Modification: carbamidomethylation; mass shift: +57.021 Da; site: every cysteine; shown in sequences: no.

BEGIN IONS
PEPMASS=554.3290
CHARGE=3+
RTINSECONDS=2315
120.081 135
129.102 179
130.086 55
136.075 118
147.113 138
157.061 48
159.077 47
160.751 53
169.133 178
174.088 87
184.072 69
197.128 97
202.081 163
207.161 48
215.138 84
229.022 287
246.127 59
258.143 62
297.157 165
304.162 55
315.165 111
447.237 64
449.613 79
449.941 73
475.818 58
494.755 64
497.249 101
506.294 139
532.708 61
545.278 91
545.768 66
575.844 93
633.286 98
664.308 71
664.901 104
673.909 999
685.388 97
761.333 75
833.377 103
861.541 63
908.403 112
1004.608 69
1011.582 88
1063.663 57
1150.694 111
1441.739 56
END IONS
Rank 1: NSIPVSPVRPKPIEK, strong
Formula: C75H129N21O21
Error: -1.2 ppm
Matched intensity: 51%
Cleavages seen: 5 of 14
Protein: SH3 and PX domain-containing protein 2A (SH3PXD2A, Q5TCZ1)
Location: 1051-1065
Peak annotations: 129.102 y1-18 | 130.086 y1-17 | 147.113 y1 | 169.133 internal PV-28 | 174.088 a2 | 184.072 b2-18 | 197.128 internal PV | 202.081 b2 | 258.143 y2-18 | 297.157 b3-18 | 315.165 b3 | 575.844 y10^2+ | 664.901 y12-18^2+ | 673.909 y12^2+ | 1063.663 y9 | 1150.694 y10

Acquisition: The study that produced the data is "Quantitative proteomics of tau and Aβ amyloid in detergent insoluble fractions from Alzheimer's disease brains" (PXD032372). The biological material was derived from Homo sapiens. The digest was prepared with trypsin. These are HCD spectra acquired on Orbitrap Eclipse.